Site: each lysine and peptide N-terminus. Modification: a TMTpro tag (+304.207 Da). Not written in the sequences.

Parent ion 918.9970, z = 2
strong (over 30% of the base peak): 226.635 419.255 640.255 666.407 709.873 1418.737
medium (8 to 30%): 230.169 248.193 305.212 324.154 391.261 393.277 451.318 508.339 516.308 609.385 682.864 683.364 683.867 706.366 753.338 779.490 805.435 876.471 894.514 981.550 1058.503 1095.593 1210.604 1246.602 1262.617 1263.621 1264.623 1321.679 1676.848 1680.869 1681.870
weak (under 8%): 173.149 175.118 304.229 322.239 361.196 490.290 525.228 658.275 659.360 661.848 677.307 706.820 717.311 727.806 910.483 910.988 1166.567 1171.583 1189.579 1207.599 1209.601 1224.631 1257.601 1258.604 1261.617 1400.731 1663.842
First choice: NPPENSDIGTGK (99%)
Molecular formula: C66[13C]14H131N17[15N]4O27
Monoisotopic mass: 1835.9874 Da
Precursor error: -4.3 ppm
Explained intensity: 59%
Cleavages seen: 11 of 11
Protein match: Eukaryotic translation initiation factor 5 (Eif5, P59325)
Protein positions: 144-155
Protein's organism: Mus musculus
Observed mass: 1835.979 Da
Residues the ladder does not order: none
What each peak is:
  305.212 tag ion
  324.154 int(PPE)
  391.261 a1
  419.255 b1
  451.318 y1
  508.339 y2
  516.308 b2
  525.228 int(PPENS)
  609.385 y3
  640.255 int(PPENSD)
  666.407 y4
  709.873 y11++
  779.490 y5
  894.514 y6
  910.483 parent-NH3++
  910.988 parent-NH3++ isotope
  981.550 y7
  1058.503 b7
  1095.593 y8
  1171.583 b8
  1207.599 y9-NH3
  1210.604 b9-H2O
  1224.631 y9
  1321.679 y10
  1400.731 y11-H2O
  1418.737 y11

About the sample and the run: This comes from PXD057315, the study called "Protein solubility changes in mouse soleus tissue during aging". The sample was taken from Mus musculus. Recorded for this sample: run type: fraction series; material: soleus muscle; fraction: 54. Protein cleavage by trypsin. Instrument: Orbitrap Exploris 480; fragmentation: HCD.